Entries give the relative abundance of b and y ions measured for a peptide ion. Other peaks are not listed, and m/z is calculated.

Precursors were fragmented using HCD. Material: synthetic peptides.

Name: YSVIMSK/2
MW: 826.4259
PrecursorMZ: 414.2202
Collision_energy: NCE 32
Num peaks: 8
147.113 24 y1
234.145 90 y2
251.103 32 b2
350.171 3 b3
365.185 100 y3
478.269 60 y4
577.338 54 y5
664.370 94 y6

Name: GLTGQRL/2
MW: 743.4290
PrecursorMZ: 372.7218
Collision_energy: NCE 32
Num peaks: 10
132.102 2 y1
171.113 16 b2
272.160 2 b3
287.669 3 y5^2+
288.203 5 y2
307.174 6 b6^2+
416.262 13 y3
473.283 66 y4
574.331 100 y5
613.342 2 b6

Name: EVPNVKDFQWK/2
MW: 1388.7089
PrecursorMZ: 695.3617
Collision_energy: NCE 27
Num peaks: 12
147.113 3 y1
229.118 4 b2
333.192 4 y2
532.780 2 y8^2+
581.306 100 y9^2+
608.319 3 y4
630.840 4 y10^2+
723.346 3 y5
851.441 5 y6
950.509 2 y7
1064.552 2 y8
1161.605 9 y9

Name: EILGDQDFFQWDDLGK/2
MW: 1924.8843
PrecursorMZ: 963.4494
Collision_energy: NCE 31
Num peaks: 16
147.113 18 y1
204.134 73 y2
243.134 86 b2
317.218 38 y3
356.218 5 b3
432.245 42 y4
547.272 72 y5
733.352 100 y6
861.410 53 y7
1008.479 71 y8
1155.547 41 y9
1270.574 33 y10
1398.632 8 y11
1513.659 17 y12
1570.681 41 y13
1683.765 6 y14

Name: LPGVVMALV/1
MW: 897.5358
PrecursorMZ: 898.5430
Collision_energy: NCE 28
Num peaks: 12
211.144 4 b2
231.170 3 y2
268.166 7 b3
302.207 1 y3
367.234 28 b4
433.248 2 y4
466.302 44 b5
532.316 3 y5
597.343 28 b6
668.380 100 b7
781.464 40 b8
785.459 12 y8

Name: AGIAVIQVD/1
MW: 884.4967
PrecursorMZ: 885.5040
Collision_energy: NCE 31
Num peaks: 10
134.045 6 y1
233.113 3 y2
242.150 69 b3
313.187 77 b4
361.172 9 y3
412.255 100 b5
474.256 6 y4
525.340 22 b6
653.398 13 b7
752.466 5 b8

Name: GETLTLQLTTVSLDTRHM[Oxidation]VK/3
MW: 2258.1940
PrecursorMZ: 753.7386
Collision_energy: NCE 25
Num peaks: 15
147.113 6 y1
187.071 17 b2
288.119 22 b3
401.203 8 b4
502.251 6 b5
651.845 6 y11^2+
686.377 14 y5
702.369 22 y12^2+
758.911 28 y13^2+
822.941 56 y14^2+
879.483 58 y15^2+
930.006 100 y16^2+
986.548 31 y17^2+
1037.072 19 y18^2+
1102.567 3 y9

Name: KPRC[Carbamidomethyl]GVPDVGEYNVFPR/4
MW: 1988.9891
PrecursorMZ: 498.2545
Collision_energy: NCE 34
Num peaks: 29
136.589 2 y2^2+
175.119 34 y1
210.124 3 y3^2+
226.155 2 b2
271.647 1 b4^2+
272.172 76 y2
300.158 4 b5^2+
349.692 15 b6^2+
398.218 5 b7^2+
419.240 100 y3
455.732 63 b8^2+
505.266 31 b9^2+
518.309 54 y4
533.777 40 b10^2+
542.287 4 b4
598.291 85 y10^2+
599.308 20 b5
632.352 47 y5
679.830 18 b12^2+
698.377 40 b6
736.851 26 b13^2+
786.385 2 b14^2+
795.415 12 y6
908.446 2 b16^2+
910.456 14 b8
981.479 2 y8
1009.525 3 b9
1066.546 6 b10
1195.574 7 y10

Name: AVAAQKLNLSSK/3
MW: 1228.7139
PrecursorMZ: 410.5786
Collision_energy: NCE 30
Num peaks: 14
147.113 28 y1
171.113 57 b2
234.145 29 y2
242.150 8 b3
321.177 25 y3
395.245 8 y7^2+
434.261 10 y4
459.274 10 y8^2+
494.793 33 y9^2+
530.311 100 y10^2+
548.304 29 y5
661.388 42 y6
789.483 48 y7
917.541 11 y8

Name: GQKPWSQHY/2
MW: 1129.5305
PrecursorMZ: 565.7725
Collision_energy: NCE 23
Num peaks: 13
182.081 5 y1
186.087 17 b2
314.182 8 b3
319.140 9 y2
411.235 3 b4
473.233 27 y7^2+
475.236 28 b8^2+
534.231 6 y4
597.314 3 b5
720.310 4 y5
812.405 6 b7
817.363 100 y6
945.458 15 y7